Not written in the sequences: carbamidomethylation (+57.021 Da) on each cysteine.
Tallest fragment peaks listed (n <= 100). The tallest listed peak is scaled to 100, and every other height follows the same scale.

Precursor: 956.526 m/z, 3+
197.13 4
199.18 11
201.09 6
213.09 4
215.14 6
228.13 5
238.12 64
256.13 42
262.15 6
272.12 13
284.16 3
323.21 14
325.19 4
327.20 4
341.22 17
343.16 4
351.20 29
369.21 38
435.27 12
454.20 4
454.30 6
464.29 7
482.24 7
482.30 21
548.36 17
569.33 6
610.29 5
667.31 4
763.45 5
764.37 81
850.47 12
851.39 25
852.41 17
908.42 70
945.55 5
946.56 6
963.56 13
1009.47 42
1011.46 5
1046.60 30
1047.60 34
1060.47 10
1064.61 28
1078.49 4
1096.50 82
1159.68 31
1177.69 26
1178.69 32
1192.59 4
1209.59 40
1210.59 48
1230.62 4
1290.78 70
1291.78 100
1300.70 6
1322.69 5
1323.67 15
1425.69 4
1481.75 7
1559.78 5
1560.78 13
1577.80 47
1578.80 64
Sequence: LIAHLSQSLTLLPGTLISTGSPGGAGYSR
How sure: 99%
Molecular formula: C127H211N35O40 | Theoretical neutral mass: 2866.5553 Da | Order not fixed by the main ion series: L1-H4, S6-Q7, P13-T15, G24-A25, G26-Y27, S28-R29
Peak identities:
197.13	internal-LT-18
199.18	a2
215.14	internal-LT
238.12	internal-PGT-18
256.13	internal-PGT
262.15	y2
343.16	internal-TGSP
369.21	internal-LPGT
435.27	b4
482.24	y4
482.30	internal-PGTLI
548.36	b5
569.33	internal-PGTLIS
610.29	y6
667.31	y7
763.45	b7
764.37	y8
850.47	b8
851.39	y9
908.42	y10
945.55	b9-18
946.56	b9-18+i
963.56	b9
1009.47	y11
1046.60	b10-18
1047.60	b10-17
1064.61	b10
1078.49	y12-18
1096.50	y12
1159.68	b11-18
1177.69	b11
1178.69	b11+i
1209.59	y13
1210.59	y13+i
1290.78	b12
1291.78	b12+i
1322.69	y14
1559.78	y17-18
1560.78	y17-17
1577.80	y17
1578.80	y17+i

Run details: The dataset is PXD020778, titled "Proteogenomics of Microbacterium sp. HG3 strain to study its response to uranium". The sample was prepared from Microbacterium sp. Experimental condition: strain: HG3. Cleavage enzyme: trypsin. The measurements were made on Q Exactive HF.